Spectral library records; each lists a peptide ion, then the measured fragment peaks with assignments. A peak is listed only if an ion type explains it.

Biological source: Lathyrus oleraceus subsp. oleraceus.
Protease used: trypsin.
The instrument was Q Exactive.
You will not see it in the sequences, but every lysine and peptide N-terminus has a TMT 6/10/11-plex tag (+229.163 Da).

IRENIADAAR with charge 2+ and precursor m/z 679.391
[
1041.590 100% = b7
1357.775 72% = precursor
317.193 60% = y3
175.119 50% = y1
230.170 24% = whole tag
1024.563 23% = b7-17
725.415 22% = b4-17
1112.628 15% = b8
158.093 13% = y1-17
827.531 11% = a5
838.501 10% = b5-17
229.130 8% = y2-17
611.370 7% = b3-17
315.260 6% = a1
112.087 6% = Imm-R-17
343.254 6% = b1
730.386 5% = y7
482.330 4% = b2-17
670.383 4% = precursor-18(2+)
300.168 4% = y3-17
855.526 4% = b5
246.157 4% = y2
926.560 4% = b6
859.428 4% = y8
432.221 4% = y4
]
Probability: 99%

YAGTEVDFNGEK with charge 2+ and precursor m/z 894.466
[
230.170 100% = whole tag
393.233 26% = b1
965.479 21% = b7
376.276 19% = y1
751.383 19% = b5
1787.924 17% = precursor
365.239 17% = a1
823.452 17% = y5
562.340 12% = y3
464.271 11% = b2
521.293 10% = b3
676.383 9% = y4
622.339 8% = b4
938.479 7% = y6
723.387 7% = a5
850.454 6% = b6
594.344 5% = a4
436.275 5% = a2
1037.546 4% = y7
1226.589 4% = b9
505.320 3% = y2
822.454 3% = a6
]
Probability: 99%